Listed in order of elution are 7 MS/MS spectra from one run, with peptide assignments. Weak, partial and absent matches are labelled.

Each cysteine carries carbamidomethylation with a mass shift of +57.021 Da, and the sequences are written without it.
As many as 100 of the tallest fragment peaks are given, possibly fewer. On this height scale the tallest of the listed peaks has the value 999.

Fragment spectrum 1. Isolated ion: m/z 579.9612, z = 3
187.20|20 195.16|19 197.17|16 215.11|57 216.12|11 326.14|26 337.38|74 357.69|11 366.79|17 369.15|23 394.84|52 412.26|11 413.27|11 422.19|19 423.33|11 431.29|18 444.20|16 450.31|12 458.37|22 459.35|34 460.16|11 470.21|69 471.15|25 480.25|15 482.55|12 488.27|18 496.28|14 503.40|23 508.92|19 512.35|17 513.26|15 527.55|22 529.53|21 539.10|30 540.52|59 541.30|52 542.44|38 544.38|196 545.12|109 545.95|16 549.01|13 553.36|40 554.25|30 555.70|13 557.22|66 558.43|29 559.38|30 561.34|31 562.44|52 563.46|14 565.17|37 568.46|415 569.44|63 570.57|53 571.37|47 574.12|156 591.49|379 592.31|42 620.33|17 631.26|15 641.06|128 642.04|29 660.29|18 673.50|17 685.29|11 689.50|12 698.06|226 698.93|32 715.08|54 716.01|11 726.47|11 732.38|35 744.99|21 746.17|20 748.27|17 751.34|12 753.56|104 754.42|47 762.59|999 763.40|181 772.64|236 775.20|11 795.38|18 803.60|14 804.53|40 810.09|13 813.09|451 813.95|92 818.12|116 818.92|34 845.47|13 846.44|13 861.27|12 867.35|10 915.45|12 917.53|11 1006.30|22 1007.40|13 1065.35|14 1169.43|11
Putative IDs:
1) ITENVTYEN[Deamidated]GKEIAR, very strong
Mods: deamidation on N9; Cleavages seen: 7 of 14
Interpreted peaks:
762.59  y_13^2
813.09  y_14^2
591.49  y_10^2
698.06  y_12^2
574.12  precursor-H2O^3
641.06  y_11^2
753.56  y_13-H2O^2
337.38  y_6^2
470.21  y_4-H2O
557.22  b_5
215.11  b_2
459.35  y_8^2
326.14  b_3-H2O
471.15  y_4-H2O 13C
458.37  b_4

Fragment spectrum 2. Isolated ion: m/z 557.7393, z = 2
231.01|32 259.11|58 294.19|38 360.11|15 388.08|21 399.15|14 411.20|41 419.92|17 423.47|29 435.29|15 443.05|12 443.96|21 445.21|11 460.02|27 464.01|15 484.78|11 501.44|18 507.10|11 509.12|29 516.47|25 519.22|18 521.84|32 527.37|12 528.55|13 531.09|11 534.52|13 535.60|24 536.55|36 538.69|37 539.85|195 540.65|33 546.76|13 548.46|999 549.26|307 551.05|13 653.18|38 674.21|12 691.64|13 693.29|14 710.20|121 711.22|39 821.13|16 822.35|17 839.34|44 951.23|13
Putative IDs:
1) QFEGN[Deamidated]DEFK, strong
Mods: deamidation on N5; Cleavages seen: 5 of 8
Interpreted peaks:
548.46  precursor-H2O^2
710.20  y_6
259.11  b_2-NH3
839.34  y_7
711.22  y_6 13C
294.19  y_2
653.18  y_5
423.47  y_3
388.08  b_3-NH3

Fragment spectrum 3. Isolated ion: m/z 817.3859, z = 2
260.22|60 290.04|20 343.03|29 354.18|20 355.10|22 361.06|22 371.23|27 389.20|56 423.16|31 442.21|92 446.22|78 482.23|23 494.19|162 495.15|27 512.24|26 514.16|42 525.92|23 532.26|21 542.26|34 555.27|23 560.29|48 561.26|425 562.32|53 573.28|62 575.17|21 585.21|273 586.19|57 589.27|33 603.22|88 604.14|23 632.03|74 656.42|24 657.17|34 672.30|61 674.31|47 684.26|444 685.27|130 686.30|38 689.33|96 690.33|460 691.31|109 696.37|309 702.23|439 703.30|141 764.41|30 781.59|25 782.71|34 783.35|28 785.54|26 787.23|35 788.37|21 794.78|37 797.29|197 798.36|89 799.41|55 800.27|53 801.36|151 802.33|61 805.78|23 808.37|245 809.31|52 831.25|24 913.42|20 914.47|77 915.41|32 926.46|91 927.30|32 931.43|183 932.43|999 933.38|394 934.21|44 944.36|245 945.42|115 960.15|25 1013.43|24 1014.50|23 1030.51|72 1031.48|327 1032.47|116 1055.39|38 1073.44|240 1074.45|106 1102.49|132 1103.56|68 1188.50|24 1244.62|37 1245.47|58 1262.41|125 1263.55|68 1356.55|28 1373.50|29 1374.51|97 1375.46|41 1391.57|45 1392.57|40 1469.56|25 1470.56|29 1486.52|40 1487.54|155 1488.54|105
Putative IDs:
1) EIECAVLEEN[Deamidated]GEIK, very strong
Mods: deamidation on N10; Cleavages seen: 11 of 13
Interpreted peaks:
932.43  y_8
690.33  y_6
684.26  b_6-H2O
702.23  b_6
561.26  y_5
933.38  y_8 13C
1031.48  y_9
696.37  y_12^2
585.21  b_5-H2O
808.37  precursor-H2O^2
944.36  b_8
1073.44  b_9
797.29  b_7-H2O
1487.54  b_13
801.36  y_7-H2O
703.30  b_6 13C
1102.49  y_10
685.27  b_6-H2O 13C
1262.41  y_11
1032.47  y_9 13C
945.42  b_8 13C
691.31  y_6 13C
1074.45  b_9 13C
1488.54  b_13 13C
1374.51  b_12
926.46  b_8-H2O
798.36  b_7-H2O 13C
603.22  b_5
446.22  y_4
914.47  y_8-H2O
1103.56  y_10 13C
1263.55  y_11 13C
672.30  y_6-H2O
260.22  y_2
389.20  y_3
562.32  y_5 13C
674.31  a_6
1391.57  y_12
514.16  b_4-H2O
1375.46  b_12 13C
1392.57  y_12 13C
1055.39  b_9-H2O
1244.62  y_11-H2O
927.30  b_8-H2O 13C
1373.50  y_12-H2O
1470.56  b_13-NH3
1356.55  b_12-H2O
371.23  y_3-H2O
1469.56  b_13-H2O
1013.43  y_9-H2O
1188.50  b_10
604.14  b_5 13C
532.26  b_4
575.17  a_5
354.18  b_3-H2O

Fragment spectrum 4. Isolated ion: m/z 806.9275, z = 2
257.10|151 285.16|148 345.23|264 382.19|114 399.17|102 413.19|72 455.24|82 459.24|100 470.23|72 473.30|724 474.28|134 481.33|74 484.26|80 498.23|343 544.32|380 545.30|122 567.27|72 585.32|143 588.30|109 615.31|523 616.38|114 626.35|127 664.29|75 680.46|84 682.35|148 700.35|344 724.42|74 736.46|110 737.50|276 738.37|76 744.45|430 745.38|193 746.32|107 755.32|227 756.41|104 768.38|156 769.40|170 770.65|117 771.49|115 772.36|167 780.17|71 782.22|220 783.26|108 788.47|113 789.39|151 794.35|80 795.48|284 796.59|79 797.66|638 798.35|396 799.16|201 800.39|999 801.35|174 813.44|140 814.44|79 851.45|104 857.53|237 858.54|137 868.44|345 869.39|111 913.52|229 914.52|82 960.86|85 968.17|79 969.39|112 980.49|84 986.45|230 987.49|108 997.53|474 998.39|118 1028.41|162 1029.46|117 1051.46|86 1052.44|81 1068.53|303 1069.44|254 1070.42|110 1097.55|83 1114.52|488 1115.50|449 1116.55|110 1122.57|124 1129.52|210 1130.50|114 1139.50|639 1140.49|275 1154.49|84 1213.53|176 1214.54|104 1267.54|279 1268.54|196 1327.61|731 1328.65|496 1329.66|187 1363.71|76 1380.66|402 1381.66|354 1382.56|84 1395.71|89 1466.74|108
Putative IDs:
1) ALLDATDIPN[Deamidated]EQLAK, strong
Mods: deamidation on N10; Cleavages seen: 9 of 14
Interpreted peaks:
800.39  y_7
797.66  precursor-H2O^2
700.35  b_7
795.48  b_8-H2O
913.52  y_8
1129.52  y_10
801.35  y_7 13C
1028.41  y_9
682.35  b_7-H2O
585.32  b_6
813.44  b_8
1029.46  y_9 13C
1130.50  y_10 13C
588.30  y_5
1466.74  b_14
459.24  y_4
1395.71  b_13
1154.49  b_11
914.52  y_8 13C
484.26  b_5
814.44  b_8 13C
796.59  b_8-H2O 13C
413.19  b_4
567.27  b_6-H2O

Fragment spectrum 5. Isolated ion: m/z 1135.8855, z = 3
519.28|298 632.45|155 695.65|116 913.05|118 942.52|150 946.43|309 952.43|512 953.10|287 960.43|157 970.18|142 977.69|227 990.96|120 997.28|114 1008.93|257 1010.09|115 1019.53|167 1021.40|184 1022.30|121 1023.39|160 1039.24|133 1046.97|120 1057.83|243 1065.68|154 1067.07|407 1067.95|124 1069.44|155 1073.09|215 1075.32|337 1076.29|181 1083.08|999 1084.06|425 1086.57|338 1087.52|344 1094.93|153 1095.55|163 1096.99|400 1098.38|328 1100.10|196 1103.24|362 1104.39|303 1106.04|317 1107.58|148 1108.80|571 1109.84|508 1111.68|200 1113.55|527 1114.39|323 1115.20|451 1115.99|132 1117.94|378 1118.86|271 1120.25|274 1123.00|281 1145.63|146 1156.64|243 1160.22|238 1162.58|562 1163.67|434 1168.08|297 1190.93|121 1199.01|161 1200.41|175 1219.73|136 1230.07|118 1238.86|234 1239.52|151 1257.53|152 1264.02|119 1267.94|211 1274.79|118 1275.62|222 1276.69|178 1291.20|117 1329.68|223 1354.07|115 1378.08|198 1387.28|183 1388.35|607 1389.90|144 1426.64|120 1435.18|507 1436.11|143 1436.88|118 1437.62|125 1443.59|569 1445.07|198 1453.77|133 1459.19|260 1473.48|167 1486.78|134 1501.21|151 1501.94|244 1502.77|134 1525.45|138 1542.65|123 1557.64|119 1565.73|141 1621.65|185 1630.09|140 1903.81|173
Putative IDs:
1) ALSYLAHSSGVNGMIGGQTGDILSENEAINEEK selected as M+1, strong
Mods: none; Cleavages seen: 12 of 32
Interpreted peaks:
1443.59  b_29^2
1162.58  y_10
952.43  y_18^2
1163.67  y_10 13C
1103.24  y_21^2
1086.57  b_11
1075.32  y_9
946.43  y_8
519.28  y_4
1008.93  y_19^2 or b_21^2
1160.22  y_22^2
1275.62  y_11
1387.28  b_28^2
1076.29  y_9 13C
1276.69  y_11 13C
1200.41  b_12 or y_23-H2O^2
1903.81  y_18
632.45  y_5
1065.68  b_22^2 or y_20-H2O^2
1257.53  b_13 or y_11-H2O
1239.52  b_13-H2O
1565.73  b_31^2
1630.09  b_32^2
1542.65  y_14-H2O
990.96  y_29^3
1230.07  b_25^2

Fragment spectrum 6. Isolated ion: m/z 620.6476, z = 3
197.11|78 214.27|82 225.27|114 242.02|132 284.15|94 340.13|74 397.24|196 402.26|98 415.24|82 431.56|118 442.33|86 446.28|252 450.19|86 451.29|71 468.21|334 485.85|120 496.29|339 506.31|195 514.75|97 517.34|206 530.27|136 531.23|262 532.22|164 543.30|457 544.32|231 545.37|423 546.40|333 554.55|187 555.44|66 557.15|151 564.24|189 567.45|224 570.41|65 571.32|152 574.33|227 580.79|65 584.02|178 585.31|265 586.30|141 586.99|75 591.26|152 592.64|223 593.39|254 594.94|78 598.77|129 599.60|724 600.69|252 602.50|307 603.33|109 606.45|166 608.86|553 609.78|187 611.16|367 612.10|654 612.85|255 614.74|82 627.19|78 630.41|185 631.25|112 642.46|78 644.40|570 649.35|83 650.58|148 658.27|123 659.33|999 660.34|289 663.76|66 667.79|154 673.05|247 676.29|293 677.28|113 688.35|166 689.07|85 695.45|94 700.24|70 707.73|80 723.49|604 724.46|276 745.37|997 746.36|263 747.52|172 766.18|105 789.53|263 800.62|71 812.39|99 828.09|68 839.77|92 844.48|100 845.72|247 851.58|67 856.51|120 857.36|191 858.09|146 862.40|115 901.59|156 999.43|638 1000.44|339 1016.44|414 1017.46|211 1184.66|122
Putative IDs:
1) GILMGATPAN[Deamidated]ADAMVEVAK, strong
Mods: deamidation on N10; Cleavages seen: 11 of 18
Interpreted peaks:
659.33  y_13^2
723.49  y_15^2
644.40  b_7
608.86  y_12^2
543.30  b_6
545.37  y_5
676.29  y_6
446.28  y_4
845.72  y_17^2
397.24  b_4-H2O
857.36  b_18^2
658.27  b_14^2 or y_6-H2O
1184.66  b_13
862.40  y_8
677.28  y_6 13C
844.48  y_8-H2O
812.39  b_9
284.15  b_3
415.24  b_4

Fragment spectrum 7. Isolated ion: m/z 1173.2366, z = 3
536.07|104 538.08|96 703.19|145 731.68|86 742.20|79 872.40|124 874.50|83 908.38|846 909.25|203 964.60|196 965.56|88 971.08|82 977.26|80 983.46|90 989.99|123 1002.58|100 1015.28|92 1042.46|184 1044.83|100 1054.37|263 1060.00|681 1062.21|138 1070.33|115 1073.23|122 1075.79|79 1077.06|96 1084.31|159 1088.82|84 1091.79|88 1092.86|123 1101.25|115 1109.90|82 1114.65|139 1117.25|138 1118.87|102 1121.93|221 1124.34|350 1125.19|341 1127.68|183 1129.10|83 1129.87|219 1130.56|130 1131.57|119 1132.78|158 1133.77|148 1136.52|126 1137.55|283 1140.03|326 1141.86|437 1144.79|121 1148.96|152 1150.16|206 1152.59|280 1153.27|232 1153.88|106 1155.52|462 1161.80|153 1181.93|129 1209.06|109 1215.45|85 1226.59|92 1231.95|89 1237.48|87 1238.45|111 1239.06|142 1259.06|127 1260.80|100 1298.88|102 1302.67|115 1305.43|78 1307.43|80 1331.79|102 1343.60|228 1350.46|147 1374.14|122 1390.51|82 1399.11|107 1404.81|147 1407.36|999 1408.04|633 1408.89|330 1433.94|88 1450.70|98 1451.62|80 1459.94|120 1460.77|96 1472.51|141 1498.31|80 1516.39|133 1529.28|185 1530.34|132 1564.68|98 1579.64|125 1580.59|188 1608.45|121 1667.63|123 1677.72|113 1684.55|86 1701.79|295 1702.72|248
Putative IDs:
1) ELDESEPLEDSNETLPEEQQESLFILPEKK selected as M+2, weak
2) ELDESEPLEDSNETLPEEQQESLFLLPEKK selected as M+2, weak
These differ only by I and L, which have the same mass.
Interpreted peaks (top candidate):
1407.36  y_24^2
908.38  y_15^2
1701.79  b_15
1702.72  b_15 13C
964.60  b_17^2 or y_16^2
1042.46  b_9
703.19  b_6
1136.52  y_19^2
1459.94  y_12
1331.79  y_11
1460.77  y_12 13C
1226.59  b_11-H2O
1015.28  y_17^2
874.50  y_7

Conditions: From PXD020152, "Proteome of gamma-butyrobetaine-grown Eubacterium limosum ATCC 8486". Organism(s): Eubacterium limosum. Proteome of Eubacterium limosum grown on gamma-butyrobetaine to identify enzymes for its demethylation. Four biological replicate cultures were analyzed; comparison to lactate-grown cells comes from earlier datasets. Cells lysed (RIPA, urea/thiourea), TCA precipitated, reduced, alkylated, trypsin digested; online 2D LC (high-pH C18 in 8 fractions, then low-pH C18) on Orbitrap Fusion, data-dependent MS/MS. Sample conditions: strain: ATCC 8486; genome: CP019962.1; material: cells; treatment: gamma-butyrobetaine as growth substrate; dose: 50 mM; medium: defined anaerobic low salt medium. The proteins underwent trypsin digestion. The instrument in this experiment was Orbitrap Fusion. Low-resolution MS/MS; allow 0.5 m/z on fragment masses.